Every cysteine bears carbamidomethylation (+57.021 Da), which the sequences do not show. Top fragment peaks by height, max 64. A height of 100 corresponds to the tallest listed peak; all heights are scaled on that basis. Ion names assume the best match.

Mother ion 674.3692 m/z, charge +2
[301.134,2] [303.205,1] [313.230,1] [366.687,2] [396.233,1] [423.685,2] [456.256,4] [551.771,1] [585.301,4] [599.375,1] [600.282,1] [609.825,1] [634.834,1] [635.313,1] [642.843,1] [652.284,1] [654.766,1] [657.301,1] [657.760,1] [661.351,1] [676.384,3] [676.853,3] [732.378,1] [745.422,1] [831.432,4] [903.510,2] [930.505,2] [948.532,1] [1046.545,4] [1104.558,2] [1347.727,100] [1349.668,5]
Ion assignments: y3 at 303.205; b4 at 456.256; b5 at 585.301; b6 at 732.378; b6++ at 366.687; b7 at 831.432; b8 at 930.505; b10++ at 551.771; y7-H2O at 745.422; a3 at 313.230; precursor at 1347.727
Likeliest peptide: RALDEFVVDGVK
Confidence: probable, 90%
Modified residues: none
Molecular formula: C60H98N16O19
Precursor error: +3.3 ppm
Matched intensity: 77%
Cleavages seen: 7 of 11
Protein: Biotin carboxylase (accC, Q57DK3)
Residues: 403-414
Protein's organism: Brucella abortus
Neutral mass: 1346.724 Da

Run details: The analysed material came from Brucella abortus. Sample details: material: cell lysate; extract: Strep-tag affinity pull-down of MpcA (MagStrep XT beads). The digestion used trypsin. Acquisition instrument: timsTOF Pro.